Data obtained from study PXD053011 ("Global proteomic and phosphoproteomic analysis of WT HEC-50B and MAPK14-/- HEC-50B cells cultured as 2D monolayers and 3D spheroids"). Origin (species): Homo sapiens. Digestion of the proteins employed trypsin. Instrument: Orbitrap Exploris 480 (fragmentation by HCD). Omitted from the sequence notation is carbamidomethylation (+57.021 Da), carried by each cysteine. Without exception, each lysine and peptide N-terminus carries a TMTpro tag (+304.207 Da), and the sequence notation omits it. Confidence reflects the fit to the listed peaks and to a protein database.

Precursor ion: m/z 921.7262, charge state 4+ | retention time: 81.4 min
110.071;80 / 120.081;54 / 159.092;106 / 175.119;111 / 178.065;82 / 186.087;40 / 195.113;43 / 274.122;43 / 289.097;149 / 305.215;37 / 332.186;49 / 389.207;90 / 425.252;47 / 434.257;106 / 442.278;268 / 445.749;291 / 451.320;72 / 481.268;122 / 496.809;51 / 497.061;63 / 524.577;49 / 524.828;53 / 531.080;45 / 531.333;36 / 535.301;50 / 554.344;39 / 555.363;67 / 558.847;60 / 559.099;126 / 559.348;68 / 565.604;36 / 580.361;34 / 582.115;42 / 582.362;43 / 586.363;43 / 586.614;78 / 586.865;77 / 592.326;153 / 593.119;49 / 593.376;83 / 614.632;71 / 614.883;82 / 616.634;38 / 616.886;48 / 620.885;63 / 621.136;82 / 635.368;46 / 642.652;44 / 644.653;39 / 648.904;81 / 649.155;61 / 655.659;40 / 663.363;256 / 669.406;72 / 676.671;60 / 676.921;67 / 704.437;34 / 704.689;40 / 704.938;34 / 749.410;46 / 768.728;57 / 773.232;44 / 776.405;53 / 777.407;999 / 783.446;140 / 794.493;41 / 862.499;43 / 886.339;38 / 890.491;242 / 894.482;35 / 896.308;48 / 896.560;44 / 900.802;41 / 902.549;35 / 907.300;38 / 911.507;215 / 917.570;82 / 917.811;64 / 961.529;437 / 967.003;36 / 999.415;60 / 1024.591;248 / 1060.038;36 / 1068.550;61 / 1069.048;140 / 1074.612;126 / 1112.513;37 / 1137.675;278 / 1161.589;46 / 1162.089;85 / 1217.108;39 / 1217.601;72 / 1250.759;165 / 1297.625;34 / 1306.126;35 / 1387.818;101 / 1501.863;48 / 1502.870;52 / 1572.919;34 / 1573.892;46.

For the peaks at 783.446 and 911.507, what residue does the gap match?
It works out to 128.061, which fits glutamine (Q) (residue mass 128.059).

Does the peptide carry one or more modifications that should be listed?
None to report.

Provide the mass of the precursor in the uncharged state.
With 1.00728 as the proton mass, (m/z − 1.00728) × 4 = 3682.876 Da.

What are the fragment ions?
777.407 = b5, 961.529 = b7, 1137.675 = y10, 442.278 = y4, 663.363 = b4, 1024.591 = y9, 890.491 = b6, 911.507 = y8, 1250.759 = y11, 592.326 = b3, 289.097 = int. CQ, 1069.048 = y19++ 13C, 783.446 = y7, 1074.612 = b8, 175.119 = y1, 159.092 = imm(W), 434.257 = b1, 1387.818 = y12, 1162.089 = y20++ 13C, 110.071 = imm(H), 1217.601 = y21-NH3++ 13C, 669.406 = y6, 555.363 = y5, 1068.550 = y19++, 120.081 = imm(F), 1502.870 = y13 13C, 535.301 = b2, 1501.863 = y13, 425.252 = y4-NH3, 1161.589 = y20++, 749.410 = a5, 635.368 = a4, 862.499 = a6, 274.122 = int. IC, 186.087 = int. AN, 1217.108 = y21-NH3++, 305.215 = tag ion, 1060.038 = y19-NH3++, 894.482 = y8-NH3

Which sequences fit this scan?
ETGANLAICQWGFDDEANHLLLQNNLPAVR [highly likely]